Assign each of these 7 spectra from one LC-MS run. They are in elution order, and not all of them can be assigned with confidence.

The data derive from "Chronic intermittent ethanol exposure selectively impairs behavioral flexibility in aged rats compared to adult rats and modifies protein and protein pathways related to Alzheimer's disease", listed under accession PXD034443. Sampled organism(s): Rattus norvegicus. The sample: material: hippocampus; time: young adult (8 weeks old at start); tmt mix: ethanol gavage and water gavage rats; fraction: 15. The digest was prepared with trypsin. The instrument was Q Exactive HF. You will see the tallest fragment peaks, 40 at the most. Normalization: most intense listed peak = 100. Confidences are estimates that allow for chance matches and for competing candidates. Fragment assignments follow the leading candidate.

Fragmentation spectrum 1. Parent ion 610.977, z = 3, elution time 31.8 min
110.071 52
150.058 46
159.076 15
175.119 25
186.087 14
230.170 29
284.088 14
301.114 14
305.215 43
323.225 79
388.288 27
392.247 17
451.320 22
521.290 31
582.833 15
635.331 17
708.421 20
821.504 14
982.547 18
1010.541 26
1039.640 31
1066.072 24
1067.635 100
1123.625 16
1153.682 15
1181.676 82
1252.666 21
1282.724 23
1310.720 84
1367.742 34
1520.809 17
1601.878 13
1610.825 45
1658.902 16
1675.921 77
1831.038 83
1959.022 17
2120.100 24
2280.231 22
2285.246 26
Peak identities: [(150.06, "y1"), (392.25, "b1"), (521.29, "b2"), (635.33, "b3"), (1067.64, "b4"), (1181.68, "b5"), (1310.72, "b6"), (1367.74, "b7"), (1610.83, "b9"), (582.83, "b5-NH3 2+"), (1039.64, "a4"), (1153.68, "a5"), (1282.72, "a6"), (301.11, "internal NEG"), (305.22, "intact tag")]
Interpretation: [+304.2071]-SENK[+304.2071]NEGQDAM
Assignment confidence: 99%
Alternatives: none
Calculated monoisotopic mass: 1829.9075 Da
Matched intensity: 46%
Backbone bonds with an ion: 9 of 10
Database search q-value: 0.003
Observed mass: 1829.909 Da

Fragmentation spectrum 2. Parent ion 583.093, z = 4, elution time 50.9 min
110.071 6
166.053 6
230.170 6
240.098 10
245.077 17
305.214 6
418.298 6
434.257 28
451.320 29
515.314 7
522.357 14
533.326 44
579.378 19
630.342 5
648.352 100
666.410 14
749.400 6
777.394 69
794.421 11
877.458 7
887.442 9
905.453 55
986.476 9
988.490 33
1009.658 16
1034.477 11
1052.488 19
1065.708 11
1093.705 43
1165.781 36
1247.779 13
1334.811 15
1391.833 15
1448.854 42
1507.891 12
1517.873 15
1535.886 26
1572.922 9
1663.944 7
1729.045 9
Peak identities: [(451.32, "y1"), (522.36, "y2"), (579.38, "y3"), (666.41, "y4"), (418.30, "b1"), (1093.71, "b7"), (1247.78, "b9"), (1334.81, "b10"), (1391.83, "b11"), (1448.85, "b12"), (1535.89, "b13"), (1663.94, "b14"), (1517.87, "b13-H2O"), (1065.71, "a7"), (1507.89, "a13"), (305.21, "intact tag")]
Interpretation: [+304.2071]-LPSR[+28.0313]PPLPGSGGSQSGAK[+304.2071]
Assignment confidence: 80%
Alternatives: other [20%]
Observed mass: 2328.343 Da

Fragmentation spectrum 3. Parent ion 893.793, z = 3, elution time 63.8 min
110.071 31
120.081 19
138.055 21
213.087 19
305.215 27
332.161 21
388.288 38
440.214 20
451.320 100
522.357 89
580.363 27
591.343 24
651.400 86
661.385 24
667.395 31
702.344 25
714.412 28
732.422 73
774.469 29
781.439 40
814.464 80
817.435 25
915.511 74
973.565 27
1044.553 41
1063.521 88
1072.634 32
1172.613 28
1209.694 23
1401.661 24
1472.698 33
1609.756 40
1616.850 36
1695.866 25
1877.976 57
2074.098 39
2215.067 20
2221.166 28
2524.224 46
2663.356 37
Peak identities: [(451.32, "y1"), (522.36, "y2"), (651.40, "y3"), (814.46, "y4"), (915.51, "y5"), (1044.55, "y6"), (1172.61, "y7"), (1616.85, "y11"), (1063.52, "b7"), (213.09, "internal DP"), (332.16, "internal PFS"), (702.34, "internal PFSLQE"), (732.42, "internal PDSK[+304.2071]"), (120.08, "imm F"), (305.22, "intact tag")]
Interpretation: DTDPDSK[+304.2071]PFSLQETYEAK[+304.2071]
Assignment confidence: 90%
Alternatives: none
Calculated monoisotopic mass: 2678.3572 Da
Matched intensity: 51%
Backbone bonds with an ion: 8 of 17
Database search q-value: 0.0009
Observed mass: 2678.357 Da

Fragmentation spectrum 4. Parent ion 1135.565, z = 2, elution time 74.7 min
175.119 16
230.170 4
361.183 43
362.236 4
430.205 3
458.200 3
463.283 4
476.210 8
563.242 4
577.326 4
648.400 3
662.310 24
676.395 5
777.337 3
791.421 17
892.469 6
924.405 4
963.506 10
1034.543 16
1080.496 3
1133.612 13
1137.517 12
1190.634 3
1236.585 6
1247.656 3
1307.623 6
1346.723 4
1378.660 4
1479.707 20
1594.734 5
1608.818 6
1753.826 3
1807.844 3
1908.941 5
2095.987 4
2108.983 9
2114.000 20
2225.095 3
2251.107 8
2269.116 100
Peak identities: [(175.12, "y1"), (361.18, "y3"), (476.21, "y4"), (563.24, "y5"), (662.31, "y6"), (777.34, "y7"), (924.41, "y8"), (1080.50, "y10"), (1137.52, "y11"), (1236.59, "y12"), (1307.62, "y13"), (1378.66, "y14"), (1479.71, "y15"), (1594.73, "y16"), (1807.84, "y19"), (362.24, "b1"), (463.28, "b2"), (577.33, "b4"), (676.40, "b5"), (791.42, "b6"), (892.47, "b7"), (963.51, "b8"), (1034.54, "b9"), (1133.61, "b10"), (1190.63, "b11"), (1247.66, "b12"), (1346.72, "b13"), (1608.82, "b15"), (458.20, "y4-H2O"), (648.40, "a5")]
Interpretation: [+304.2071]-GTGGVDTAAVGGVFDVSN[+0.9840]ADR
Assignment confidence: 99%
Alternatives: none
Calculated monoisotopic mass: 2269.1147 Da
Matched intensity: 62%
Backbone bonds with an ion: 18 of 20
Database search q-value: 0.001
Observed mass: 2269.115 Da

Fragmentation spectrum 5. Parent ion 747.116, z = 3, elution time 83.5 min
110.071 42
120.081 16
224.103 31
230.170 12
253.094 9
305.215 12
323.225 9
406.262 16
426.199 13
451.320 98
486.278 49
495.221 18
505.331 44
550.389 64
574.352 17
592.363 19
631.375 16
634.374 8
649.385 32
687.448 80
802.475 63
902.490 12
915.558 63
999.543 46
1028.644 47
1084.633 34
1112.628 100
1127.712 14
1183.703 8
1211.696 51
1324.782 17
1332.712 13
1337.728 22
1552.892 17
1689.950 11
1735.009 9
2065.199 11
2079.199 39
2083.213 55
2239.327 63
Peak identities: [(451.32, "y1"), (550.39, "y2"), (687.45, "y3"), (802.48, "y4"), (915.56, "y5"), (1028.64, "y6"), (1127.71, "y7"), (1735.01, "y14"), (406.26, "b1"), (505.33, "b2"), (592.36, "b3"), (649.39, "b4"), (902.49, "b7"), (999.54, "b8"), (1112.63, "b9"), (1211.70, "b10"), (1324.78, "b11"), (1552.89, "b13"), (1689.95, "b14"), (574.35, "b3-H2O"), (631.38, "b4-H2O"), (1084.63, "a9"), (1183.70, "a10"), (2239.33, "precursor"), (253.09, "internal DH"), (110.07, "imm H"), (305.22, "intact tag")]
Interpretation: [+304.2071]-TVSGVN[-17.0265]GPLVILDHVK[+304.2071]
Assignment confidence: 70%
Alternatives: other [30%]
Observed mass: 2238.326 Da

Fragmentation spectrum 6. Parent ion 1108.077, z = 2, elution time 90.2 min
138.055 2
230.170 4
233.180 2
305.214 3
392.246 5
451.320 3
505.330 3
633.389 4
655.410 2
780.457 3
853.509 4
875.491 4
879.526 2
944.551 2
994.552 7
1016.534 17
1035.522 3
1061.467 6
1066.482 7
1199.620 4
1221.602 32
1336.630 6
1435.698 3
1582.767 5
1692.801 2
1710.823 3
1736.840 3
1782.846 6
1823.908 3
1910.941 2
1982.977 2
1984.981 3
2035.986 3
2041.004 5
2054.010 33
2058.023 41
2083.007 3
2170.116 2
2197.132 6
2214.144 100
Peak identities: [(451.32, "y1"), (655.41, "y3"), (853.51, "y5"), (1199.62, "y7"), (1336.63, "y8"), (1435.70, "y9"), (1582.77, "y10"), (1710.82, "y11"), (1823.91, "y12"), (392.25, "b1"), (505.33, "b2"), (633.39, "b3"), (780.46, "b4"), (879.53, "b5"), (1016.53, "b6"), (1692.80, "y11-H2O"), (305.21, "intact tag")]
Interpretation: [+304.2071]-SIQFVDWC[+57.0215]PTGFK[+304.2071] plus a sodium ion in place of a proton (+21.982 Da), site not determined
Assignment confidence: 90%
Alternatives: none
Observed mass: 2214.139 Da

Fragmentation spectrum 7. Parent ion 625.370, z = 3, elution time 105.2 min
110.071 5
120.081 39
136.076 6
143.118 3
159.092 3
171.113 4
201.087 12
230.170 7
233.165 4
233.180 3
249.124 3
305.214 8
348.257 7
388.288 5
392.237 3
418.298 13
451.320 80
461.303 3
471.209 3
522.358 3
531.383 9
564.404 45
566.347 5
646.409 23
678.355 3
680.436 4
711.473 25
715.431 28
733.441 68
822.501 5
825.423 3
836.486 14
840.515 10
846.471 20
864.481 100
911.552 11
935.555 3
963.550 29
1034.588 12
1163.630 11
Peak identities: [(451.32, "y1"), (564.40, "y2"), (711.47, "y3"), (840.52, "y4"), (911.55, "y5"), (418.30, "b1"), (531.38, "b2"), (646.41, "b3"), (733.44, "b4"), (864.48, "b5"), (963.55, "b6"), (1034.59, "b7"), (1163.63, "b8"), (822.50, "y4-H2O"), (715.43, "b4-H2O"), (846.47, "b5-H2O"), (836.49, "a5"), (935.56, "a6"), (143.12, "internal VA-CO"), (171.11, "internal VA"), (201.09, "internal AE"), (120.08, "imm F"), (305.21, "intact tag")]
Interpretation: [+304.2071]-LIN[+0.9840]SMVAEFLK[+304.2071]
Assignment confidence: 99%
Alternatives: none
Calculated monoisotopic mass: 1873.0880 Da
Matched intensity: 89%
Backbone bonds with an ion: 10 of 10
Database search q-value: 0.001
Observed mass: 1873.088 Da